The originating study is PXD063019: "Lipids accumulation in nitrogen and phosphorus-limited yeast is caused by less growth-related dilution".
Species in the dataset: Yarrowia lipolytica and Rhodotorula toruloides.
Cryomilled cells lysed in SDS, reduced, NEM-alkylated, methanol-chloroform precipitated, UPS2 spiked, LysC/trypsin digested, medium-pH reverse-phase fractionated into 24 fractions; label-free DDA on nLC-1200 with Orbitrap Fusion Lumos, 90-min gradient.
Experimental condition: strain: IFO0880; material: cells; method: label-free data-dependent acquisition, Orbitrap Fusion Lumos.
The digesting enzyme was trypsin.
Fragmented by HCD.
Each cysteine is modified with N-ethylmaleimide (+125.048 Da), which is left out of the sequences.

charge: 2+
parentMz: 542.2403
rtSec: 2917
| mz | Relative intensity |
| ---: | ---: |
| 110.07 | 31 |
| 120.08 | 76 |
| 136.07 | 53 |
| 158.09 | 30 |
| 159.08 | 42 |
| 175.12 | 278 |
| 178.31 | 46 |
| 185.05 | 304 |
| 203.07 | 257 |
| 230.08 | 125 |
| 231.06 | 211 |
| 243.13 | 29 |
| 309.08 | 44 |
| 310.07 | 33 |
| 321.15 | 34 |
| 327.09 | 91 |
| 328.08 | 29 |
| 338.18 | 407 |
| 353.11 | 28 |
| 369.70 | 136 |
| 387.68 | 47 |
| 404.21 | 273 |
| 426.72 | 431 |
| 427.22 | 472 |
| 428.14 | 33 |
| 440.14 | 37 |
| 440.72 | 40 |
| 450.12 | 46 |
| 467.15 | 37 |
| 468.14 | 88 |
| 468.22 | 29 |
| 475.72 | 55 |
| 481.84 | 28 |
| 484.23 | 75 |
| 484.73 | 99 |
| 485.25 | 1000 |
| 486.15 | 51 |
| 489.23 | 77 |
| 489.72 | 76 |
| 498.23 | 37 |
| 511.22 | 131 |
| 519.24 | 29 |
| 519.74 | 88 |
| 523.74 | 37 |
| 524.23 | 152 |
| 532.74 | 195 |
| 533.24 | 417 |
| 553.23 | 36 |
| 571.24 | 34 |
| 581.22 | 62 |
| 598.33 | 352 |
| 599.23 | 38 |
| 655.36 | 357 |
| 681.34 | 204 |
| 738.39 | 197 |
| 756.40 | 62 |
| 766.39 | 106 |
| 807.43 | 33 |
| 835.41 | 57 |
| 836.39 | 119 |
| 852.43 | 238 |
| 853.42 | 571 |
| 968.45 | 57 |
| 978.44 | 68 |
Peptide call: DDN(-17.03)TGLFYR [0.90]
Calculated monoisotopic mass: 1082.4669 Da
Precursor neutral mass: 1082.466 Da
Order taken from the database: none
Interpreted peaks: immonium F = 120.08 | immonium Y = 136.07 | y1-NH3 = 158.09 | int(TG) = 159.08 | y1 = 175.12 | a2 = 203.07 | b2 = 231.06 | b3-H2O = 310.07 | y2-NH3 = 321.15 | b3 = 328.08 | y2 = 338.18 | y6-H2O(2+) = 369.70 | y7(2+) = 427.22 | b5-H2O = 468.14 | y3-NH3 = 468.22 | y8-H2O(2+) = 475.72 | y8(2+) = 484.73 | y3 = 485.25 | b5 = 486.15 | precursor-H2O(2+) = 533.24 | a6 = 571.24 | b6-H2O = 581.22 | y4 = 598.33 | b6 = 599.23 | y5 = 655.36 | y6-H2O = 738.39 | y6 = 756.40 | y7-H2O = 835.41 | y7-NH3 = 836.39 | y7 = 853.42 | y8 = 968.45